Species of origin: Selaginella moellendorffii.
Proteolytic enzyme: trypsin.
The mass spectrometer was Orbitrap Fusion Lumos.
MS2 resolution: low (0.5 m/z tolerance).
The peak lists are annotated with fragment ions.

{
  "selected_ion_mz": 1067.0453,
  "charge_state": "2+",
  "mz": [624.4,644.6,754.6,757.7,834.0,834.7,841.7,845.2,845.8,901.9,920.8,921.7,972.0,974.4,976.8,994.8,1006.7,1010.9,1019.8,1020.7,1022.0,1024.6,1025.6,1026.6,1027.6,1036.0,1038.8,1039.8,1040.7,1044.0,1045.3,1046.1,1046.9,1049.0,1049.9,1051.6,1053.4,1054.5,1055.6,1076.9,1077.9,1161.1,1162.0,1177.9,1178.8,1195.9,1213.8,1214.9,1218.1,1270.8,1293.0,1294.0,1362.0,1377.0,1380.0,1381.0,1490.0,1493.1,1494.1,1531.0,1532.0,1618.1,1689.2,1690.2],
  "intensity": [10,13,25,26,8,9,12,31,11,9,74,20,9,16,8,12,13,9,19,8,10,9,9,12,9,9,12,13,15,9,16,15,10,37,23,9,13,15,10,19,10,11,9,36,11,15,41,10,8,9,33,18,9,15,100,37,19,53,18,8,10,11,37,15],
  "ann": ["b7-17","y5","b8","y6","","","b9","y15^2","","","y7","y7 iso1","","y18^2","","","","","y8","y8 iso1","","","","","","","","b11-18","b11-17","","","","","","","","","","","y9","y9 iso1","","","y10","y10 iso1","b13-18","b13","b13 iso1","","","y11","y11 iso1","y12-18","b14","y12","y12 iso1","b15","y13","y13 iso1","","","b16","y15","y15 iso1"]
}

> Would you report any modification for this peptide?
No.

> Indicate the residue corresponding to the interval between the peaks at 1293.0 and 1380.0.
The interval measures 87.0 and matches serine (S), residue mass 87.0.

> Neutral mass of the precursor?
That works out to 2132.076 Da: (m/z − 1.00728) × 2.

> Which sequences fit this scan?
DASGNPVLSDTGVYLQQQIK
Chance of being right: 99%
Could also be: none

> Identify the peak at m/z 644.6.
Ion: y5. m/z: 644.6. Corresponds to the last 5 residues (QQQIK), charge 1+.

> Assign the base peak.
m/z 1380.0 represents y12, namely the last 12 residues (SDTGVYLQQQIK), charge 1+.